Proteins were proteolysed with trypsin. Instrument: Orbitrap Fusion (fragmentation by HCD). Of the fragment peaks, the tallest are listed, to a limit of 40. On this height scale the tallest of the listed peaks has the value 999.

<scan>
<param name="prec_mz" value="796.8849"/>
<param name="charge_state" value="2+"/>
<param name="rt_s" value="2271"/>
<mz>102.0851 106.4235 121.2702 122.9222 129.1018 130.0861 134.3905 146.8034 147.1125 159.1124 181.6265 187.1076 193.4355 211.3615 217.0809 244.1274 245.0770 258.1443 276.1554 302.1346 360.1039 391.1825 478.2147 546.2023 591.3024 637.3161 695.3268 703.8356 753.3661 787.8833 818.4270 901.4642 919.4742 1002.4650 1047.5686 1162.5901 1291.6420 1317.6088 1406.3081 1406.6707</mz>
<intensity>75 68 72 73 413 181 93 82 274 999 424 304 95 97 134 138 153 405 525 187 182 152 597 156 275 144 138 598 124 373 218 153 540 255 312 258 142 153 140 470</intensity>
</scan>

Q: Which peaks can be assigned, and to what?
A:
y1 147.1125
y2 276.1554
y3 391.1825
y4 478.2147
y5 591.3024
y7 818.4270
y8 919.4742
y9 1047.5686
y10 1162.5901
y11 1291.6420
y12 1406.6707
y12^2+ 703.8356
y13^2+ 753.3661
b2 187.1076
b3 302.1346
b5 546.2023
b9 1002.4650
b12 1317.6088
y1-18 129.1018
y1-17 130.0861
y2-18 258.1443
y8-18 901.4642
y11-18^2+ 637.3161
y12-17^2+ 695.3268
a2 159.1124
p-18^2+ 787.8833
int DE-28 217.0809
int DK 244.1274
int DE 245.0770
int DED 360.1039

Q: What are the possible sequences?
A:
  SVDEDKTNLLSDEK, 99%

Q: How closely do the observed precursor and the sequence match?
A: The expected m/z is 796.8861, making the error -1.5 ppm.

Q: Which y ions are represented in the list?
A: y1, y2, y3, y4, y5, y7, y8, y9, y10, y11, y12 and y13.

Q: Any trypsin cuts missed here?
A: Missed sites: 1, after K6.

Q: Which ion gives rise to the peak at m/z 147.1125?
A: m/z 147.1125 is y1: the last residue (K), charge 1+.